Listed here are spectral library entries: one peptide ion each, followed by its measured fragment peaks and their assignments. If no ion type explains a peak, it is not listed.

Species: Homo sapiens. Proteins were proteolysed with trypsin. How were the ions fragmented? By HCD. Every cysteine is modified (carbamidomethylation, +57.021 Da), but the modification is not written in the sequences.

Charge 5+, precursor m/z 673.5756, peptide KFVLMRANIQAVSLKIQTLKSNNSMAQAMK
(120.0811 | 7) <imm(F)>
(129.1024 | 100) <y1-H2O>
(130.0865 | 7) <y1-NH3>
(147.1129 | 12) <y1>
(259.1438 | 6) <b2-NH3>
(276.1709 | 7) <b2>
(278.1528 | 8) <y2>
(349.1899 | 7) <y3>
(548.2860 | 16) <y5>
(598.3220 | 6) <y16³⁺>
(601.3491 | 7) <b10²⁺>
(605.2865 | 5) <y11²⁺>
(636.8669 | 13) <b11²⁺>
(670.1743 | 28) <prec-NH3⁵⁺>
(670.3708 | 52) <prec-NH3⁵⁺ 13C>
(670.5687 | 45) <prec-NH3⁵⁺ 13C2>
(670.7697 | 38) <prec-NH3⁵⁺ 13C3>
(679.3230 | 13) <y6>
(686.3996 | 9) <b12²⁺>
(712.3517 | 10) <y13²⁺>
(720.9072 | 9) <b13-H2O²⁺>
(721.7270 | 6) <y20³⁺>
(729.9172 | 9) <b13²⁺>
(764.4194 | 5) <y21³⁺>
(766.3586 | 13) <y7>
(767.3721 | 5) <y14-H2O²⁺>
(767.8732 | 10) <y14-NH3²⁺>
(776.3816 | 15) <y14²⁺>
(786.4594 | 6) <b14²⁺>
(832.9243 | 19) <y15²⁺>
(880.3963 | 5) <y8>
(896.9725 | 7) <y16²⁺>
(997.0336 | 9) <y18²⁺>
(997.5433 | 18) <y18²⁺ 13C>
(1081.4774 | 14) <y10>
Probability: 0.99

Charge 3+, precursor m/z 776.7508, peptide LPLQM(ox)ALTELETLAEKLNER
(175.1185 | 18) <y1>
(183.1487 | 36) <a2>
(211.1434 | 42) <b2>
(242.1489 | 7) <internal-LQ>
(243.1330 | 7) <internal-EL>
(324.2268 | 10) <b3>
(330.1940 | 10) <y5²⁺>
(339.2014 | 23) <internal-PLQ>
(418.2026 | 20) <y3>
(430.2333 | 15) <y7²⁺>
(452.2855 | 14) <b4>
(486.2365 | 7) <internal-PLQM(ox)>
(486.7758 | 12) <y8²⁺>
(531.2874 | 38) <y4>
(537.2996 | 25) <y9²⁺>
(557.2705 | 8) <internal-PLQM(ox)A>
(599.3199 | 9) <b5>
(601.8207 | 9) <y10²⁺>
(658.3621 | 14) <y11²⁺>
(659.3799 | 39) <y5>
(670.3550 | 28) <b6>
(722.8853 | 9) <y12²⁺>
(739.0576 | 81) <y19³⁺>
(755.4196 | 42) <prec-CH4SO³⁺>
(770.7541 | 7) <prec-H2O³⁺>
(771.0801 | 15) <prec-NH3³⁺>
(773.4068 | 27) <y13²⁺>
(783.4409 | 14) <b7>
(788.4230 | 54) <y6>
(829.9496 | 19) <y14²⁺>
(859.4601 | 100) <y7>
(865.4666 | 31) <y15²⁺>
(884.4887 | 7) <b8>
(906.9861 | 23) <y16-CH4SO²⁺>
(938.9844 | 27) <y16²⁺>
(971.0185 | 13) <y17-CH4SO²⁺>
(971.5164 | 17) <y17-CH4SO²⁺ 13C>
(972.5432 | 34) <y8>
(994.5056 | 15) <y17-NH3²⁺>
(1003.0143 | 18) <y17²⁺>
(1013.5295 | 37) <b9>
(1027.5603 | 12) <y18-CH4SO²⁺>
(1059.5575 | 19) <y18²⁺>
(1073.5905 | 38) <y9>
(1126.6157 | 10) <b10>
(1202.6318 | 24) <y10>
(1315.7146 | 11) <y11>
(1338.6976 | 11) <b12-H2O>
(1444.7699 | 8) <y12>
(1545.7946 | 7) <y13>
Probability: 0.95